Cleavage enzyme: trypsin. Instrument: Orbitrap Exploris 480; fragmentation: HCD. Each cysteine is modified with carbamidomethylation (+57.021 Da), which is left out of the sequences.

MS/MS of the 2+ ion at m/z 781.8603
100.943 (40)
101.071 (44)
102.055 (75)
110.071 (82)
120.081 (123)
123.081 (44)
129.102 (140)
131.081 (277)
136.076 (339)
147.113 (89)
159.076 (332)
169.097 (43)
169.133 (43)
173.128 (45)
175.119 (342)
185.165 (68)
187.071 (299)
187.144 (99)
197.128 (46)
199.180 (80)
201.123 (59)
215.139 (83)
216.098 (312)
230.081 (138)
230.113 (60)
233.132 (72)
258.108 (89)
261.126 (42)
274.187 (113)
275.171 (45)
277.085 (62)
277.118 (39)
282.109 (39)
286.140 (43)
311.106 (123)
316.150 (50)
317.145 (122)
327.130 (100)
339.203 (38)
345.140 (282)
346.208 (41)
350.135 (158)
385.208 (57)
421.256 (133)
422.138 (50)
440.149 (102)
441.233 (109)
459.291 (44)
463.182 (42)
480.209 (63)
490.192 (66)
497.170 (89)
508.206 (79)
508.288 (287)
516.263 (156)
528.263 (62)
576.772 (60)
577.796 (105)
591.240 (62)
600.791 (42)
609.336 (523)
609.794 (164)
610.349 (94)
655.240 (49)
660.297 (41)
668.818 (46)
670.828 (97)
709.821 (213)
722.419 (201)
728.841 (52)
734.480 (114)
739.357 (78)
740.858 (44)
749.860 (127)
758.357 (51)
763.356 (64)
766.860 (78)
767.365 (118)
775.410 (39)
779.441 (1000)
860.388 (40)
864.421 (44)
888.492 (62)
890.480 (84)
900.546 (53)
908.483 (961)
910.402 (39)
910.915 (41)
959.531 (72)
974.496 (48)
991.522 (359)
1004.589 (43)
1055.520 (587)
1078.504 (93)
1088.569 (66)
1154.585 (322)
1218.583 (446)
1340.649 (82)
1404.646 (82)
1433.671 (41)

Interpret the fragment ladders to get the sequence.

The precursor m/z of 781.8603 at charge 2+ translates to a neutral mass of 1561.706 Da.

y series | from C-terminus | start H2O + H+ (19.018):
y1 175.119: +156.101 = R
y2 274.187: +99.068 = V
y3 421.256: +147.069 = F
y4 508.288: +87.032 = S
y5 609.336: +101.048 = T
y6 722.419: +113.083 = L/I
y7 779.441: +57.022 = G
y8 908.483: +129.042 = E
y9 1055.520: +147.037 = M(+15.99)
y10 1218.583: +163.063 = Y
y? 1404.646: +186.063 = perhaps W, or A + D, or E + G (order unknown)
Delta (MH+ - last y): 158.07 = perhaps A + S, or G + T (order unknown)

b fragments, read from the N-terminus, starting with one proton (1.007):
b2 159.076: +158.069 = perhaps A + S, or G + T (order unknown)
b3 216.098: +57.022 = G
b4 345.140: +129.042 = E
b5 508.206: +163.066 = Y
b6 655.240: +147.034 = M(+15.99)

Sequence with mass gaps: [gap 158.069]GEYM[Oxidation]EGLTSFVR. Read L as L or I.

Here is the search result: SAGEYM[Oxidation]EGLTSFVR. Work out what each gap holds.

SA accounts for the 158.069 gap (calc. 158.069).
Whole peptide: calculated 1561.708 Da, measured 1561.706.

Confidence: near certain, 99%
Ion assignments: 175.119 y1, 274.187 y2, 421.256 y3, 508.288 y4, 609.336 y5, 722.419 y6, 779.441 y7, 908.483 y8, 1055.520 y9, 528.263 y9++, 1218.583 y10, 609.794 y10++, 1404.646 y12, 159.076 b2, 216.098 b3, 345.140 b4, 508.206 b5, 655.240 b6, 890.480 y8-H2O, 991.522 y9-CH4SO, 1154.585 y10-CH4SO, 577.796 y10-CH4SO++, 600.791 y10-H2O++, 1340.649 y12-CH4SO, 327.130 b4-H2O, 490.192 b5-H2O, 591.240 b6-CH4SO, 131.081 a2, 317.145 a4, 480.209 a5, 749.860 precursor-CH4SO++, 187.071 internal-GE, 187.144 internal-LT-CO, 197.128 internal-LT-H2O, 215.139 internal-LT, 258.108 internal-AGE, 277.085 internal-M[Oxidation]E, 311.106 internal-YM[Oxidation], 350.135 internal-GEY, 422.138 internal-EYM[Oxidation]-H2O, 440.149 internal-EYM[Oxidation], 497.170 internal-GEYM[Oxidation], 102.055 imm. E, 120.081 imm. F, 136.076 imm. Y